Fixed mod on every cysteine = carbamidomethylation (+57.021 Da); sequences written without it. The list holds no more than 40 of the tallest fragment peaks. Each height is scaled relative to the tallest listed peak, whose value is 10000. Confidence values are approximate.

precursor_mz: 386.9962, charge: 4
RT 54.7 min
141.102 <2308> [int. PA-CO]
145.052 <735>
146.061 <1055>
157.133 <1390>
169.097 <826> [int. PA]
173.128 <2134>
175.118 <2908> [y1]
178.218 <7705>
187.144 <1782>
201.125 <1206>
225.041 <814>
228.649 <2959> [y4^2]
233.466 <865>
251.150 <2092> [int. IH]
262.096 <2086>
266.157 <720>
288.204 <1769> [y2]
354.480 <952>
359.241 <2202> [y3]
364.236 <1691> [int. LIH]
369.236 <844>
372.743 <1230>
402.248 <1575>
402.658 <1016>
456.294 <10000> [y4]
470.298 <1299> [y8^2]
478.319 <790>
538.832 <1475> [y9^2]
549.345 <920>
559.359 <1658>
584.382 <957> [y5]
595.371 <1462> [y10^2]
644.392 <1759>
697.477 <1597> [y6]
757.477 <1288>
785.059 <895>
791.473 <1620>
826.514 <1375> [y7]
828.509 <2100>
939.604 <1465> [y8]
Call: K[GG]LIHLEIKPAIR (prob. 99%)
Mods: a diglycine remnant of ubiquitin on K1; Calculated monoisotopic mass: 1543.9562 Da; Error: -0.3 ppm; Share of listed intensity explained: 49%; Neutral mass: 1543.956 Da

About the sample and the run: The sample under study is from Homo sapiens. Sample conditions: strain: HEK293T; material: cells; genotype: mysterin RZ finger mutant (H4509A) overexpression; extract: K-ε-GG ubiquitin remnant peptide enrichment. The digesting enzyme was trypsin. Fragmentation was carried out by HCD, with Orbitrap Fusion Lumos as the instrument.